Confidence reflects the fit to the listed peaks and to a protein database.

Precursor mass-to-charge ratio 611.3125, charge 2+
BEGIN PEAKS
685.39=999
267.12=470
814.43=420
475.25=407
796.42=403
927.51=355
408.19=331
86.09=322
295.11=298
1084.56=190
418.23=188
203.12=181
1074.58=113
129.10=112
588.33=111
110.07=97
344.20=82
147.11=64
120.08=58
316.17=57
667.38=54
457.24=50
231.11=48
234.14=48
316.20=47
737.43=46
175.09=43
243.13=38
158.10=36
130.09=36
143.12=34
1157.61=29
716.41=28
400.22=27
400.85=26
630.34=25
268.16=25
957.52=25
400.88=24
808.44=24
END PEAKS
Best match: M(ox)FIEPLGPSSK
Confidence: 99%
Modifications: oxidation on M1 | Chemical formula: C55H88N12O17S | Monoisotopic mass: 1220.6111 Da | Share of listed intensity explained: 85% | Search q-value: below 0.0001 | Protein: Cytochrome b-c1 complex subunit Rieske, mitochondrial (G4VNI0) | Taxon: Schistosoma mansoni | Measured neutral mass: 1220.610 Da
Interpreted peaks: 86.09 imm L/I, 120.08 imm F, 129.10 y1-H2O, 130.09 y1-NH3, 147.11 y1, 231.11 b2-CH4SO, 234.14 y2, 243.13 internal-IE, 267.12 a2, 268.16 internal-PLG, 295.11 b2, 344.20 b3-CH4SO, 400.22 y4-H2O, 408.19 b3, 418.23 y4, 457.24 y5-H2O, 475.25 y5, 588.33 y6, 667.38 y7-H2O, 685.39 y7, 796.42 y8-H2O, 814.43 y8, 927.51 y9, 1074.58 y10

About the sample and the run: The material is from Schistosoma mansoni. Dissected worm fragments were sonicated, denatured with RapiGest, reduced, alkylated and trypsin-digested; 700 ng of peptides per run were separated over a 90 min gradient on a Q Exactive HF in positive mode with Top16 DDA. Recorded for this sample: material: esophageal fragment of adult worm; time: adult, 45 days after mouse infection. The protease used was trypsin. What were the spectra measured on? Q Exactive HF.